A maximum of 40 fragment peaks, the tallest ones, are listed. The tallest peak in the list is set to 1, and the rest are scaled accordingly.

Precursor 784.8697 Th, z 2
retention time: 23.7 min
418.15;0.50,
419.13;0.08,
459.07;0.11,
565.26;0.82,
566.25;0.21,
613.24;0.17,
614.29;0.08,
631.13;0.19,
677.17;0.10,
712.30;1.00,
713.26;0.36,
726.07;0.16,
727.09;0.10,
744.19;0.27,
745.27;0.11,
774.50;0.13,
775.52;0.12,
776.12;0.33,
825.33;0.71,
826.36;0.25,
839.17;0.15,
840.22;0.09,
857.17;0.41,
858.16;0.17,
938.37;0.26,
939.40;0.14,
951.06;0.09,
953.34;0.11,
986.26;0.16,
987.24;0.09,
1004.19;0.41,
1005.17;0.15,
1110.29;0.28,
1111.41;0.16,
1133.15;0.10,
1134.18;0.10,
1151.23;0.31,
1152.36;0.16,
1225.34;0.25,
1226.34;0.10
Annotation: 712.30 y6, 565.26 y5, 825.33 y7, 418.15 y4, 857.17 b9, 1004.19 b10, 713.26 y6 isotope, 776.12 precursor-18^2, 1151.23 b11, 1110.29 y10, 744.19 b8, 938.37 y8, 826.36 y7 isotope, 1225.34 y11, 566.25 y5 isotope, 631.13 b7, 613.24 y11^2 or b7-18, 858.16 b9 isotope, 1111.41 y10 isotope, 726.07 b8-18, 1152.36 b11 isotope, 986.26 b10-18, 839.17 b9-18, 1005.17 b10 isotope, 939.40 y8 isotope, 745.27 b8 isotope, 459.07 b5, 1226.34 y11 isotope, 677.17 y12^2, 987.24 b10-18 isotope, 419.13 y4 isotope
Candidate: SGAQDGDILFFGADR, 0.99
Calculated monoisotopic mass: 1567.7267 Da
Mass error: -1.2 ppm
Intensity explained: 90%
Bonds covered: 8 of 14
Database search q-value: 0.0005
Protein match: Aspartate--tRNA(Asp/Asn) ligase (aspS, A0A1C0XG65)
Protein positions: 403-417
Neutral mass: 1567.725 Da
Order not fixed by the main ion series: S1-A3, G6-D7, G12-R15

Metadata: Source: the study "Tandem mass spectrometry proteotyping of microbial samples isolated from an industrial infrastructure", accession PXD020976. For digestion, trypsin was used. The mass spectrometer was LTQ Orbitrap. Fragment masses are of low resolution, good to about 0.5 m/z.